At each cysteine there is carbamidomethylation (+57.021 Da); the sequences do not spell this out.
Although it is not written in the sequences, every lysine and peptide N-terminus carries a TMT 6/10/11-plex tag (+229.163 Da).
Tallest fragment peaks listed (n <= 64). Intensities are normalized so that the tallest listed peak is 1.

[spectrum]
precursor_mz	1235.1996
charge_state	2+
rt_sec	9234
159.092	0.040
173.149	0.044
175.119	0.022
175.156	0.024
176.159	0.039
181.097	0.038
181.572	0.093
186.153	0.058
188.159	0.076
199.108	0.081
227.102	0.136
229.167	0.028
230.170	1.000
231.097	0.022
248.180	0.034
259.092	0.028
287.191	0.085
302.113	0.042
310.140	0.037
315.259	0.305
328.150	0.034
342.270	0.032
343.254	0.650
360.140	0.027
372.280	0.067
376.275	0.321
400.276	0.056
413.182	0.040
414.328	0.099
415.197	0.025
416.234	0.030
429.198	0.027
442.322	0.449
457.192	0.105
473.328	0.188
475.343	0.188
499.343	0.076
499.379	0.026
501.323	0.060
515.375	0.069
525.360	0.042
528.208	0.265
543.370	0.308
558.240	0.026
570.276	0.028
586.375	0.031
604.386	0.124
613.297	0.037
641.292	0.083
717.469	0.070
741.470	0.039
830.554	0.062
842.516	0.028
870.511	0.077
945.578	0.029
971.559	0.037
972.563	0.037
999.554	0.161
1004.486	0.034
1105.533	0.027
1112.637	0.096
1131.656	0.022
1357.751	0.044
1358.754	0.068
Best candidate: LVTPTEELPEWDIIEVK (very high, 99%)
PTMs: only the fixed ones; Error: +1.1 ppm; Share of listed intensity explained: 82%; Backbone bonds with an ion: 14 of 16; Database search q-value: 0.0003; Taxon: Mus musculus; Measured neutral mass: 2468.385 Da; Order taken from the database: P4-T5, P9-E10
Labelled peaks:
159.092  imm(W)
181.097  int TP-H2O
199.108  int TP
227.102  int PE
230.170  whole tag
231.097  int TE
259.092  int EE
302.113  int WD
310.140  int PTE-H2O
315.259  a1
328.150  int PTE
343.254  b1
360.140  int TEE
376.275  y1
413.182  int PEW
414.328  a2
415.197  int WDI
429.198  int TPTE
442.322  b2
457.192  int PTEE
475.343  y2
515.375  a3
525.360  b3-H2O
528.208  int PEWD
543.370  b3
570.276  int PTEEL
586.375  y3-H2O
604.386  y3
641.292  int PEWDI
717.469  y4
741.470  b5
830.554  y5
842.516  a6
870.511  b6
945.578  y6
971.559  a7
972.563  a7 13C
999.554  b7
1112.637  b8
1131.656  y7
1357.751  y9
1358.754  y9 13C

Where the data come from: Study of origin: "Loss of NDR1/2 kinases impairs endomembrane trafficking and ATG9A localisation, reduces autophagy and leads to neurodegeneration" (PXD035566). The biological source of the sample is Mus musculus. Experimental condition: strain: C57BL/6J background; material: hippocampus; time: postnatal day 20; extract: total proteome (phospho-enrichment flow-through), high-pH reversed-phase fraction; tmt mix: 5 control and 5 Ndr1/2 double knockout hippocampi; fraction: high-pH fraction 4. Digestion was done with trypsin. Fragment spectra were generated by HCD and measured on Orbitrap Eclipse.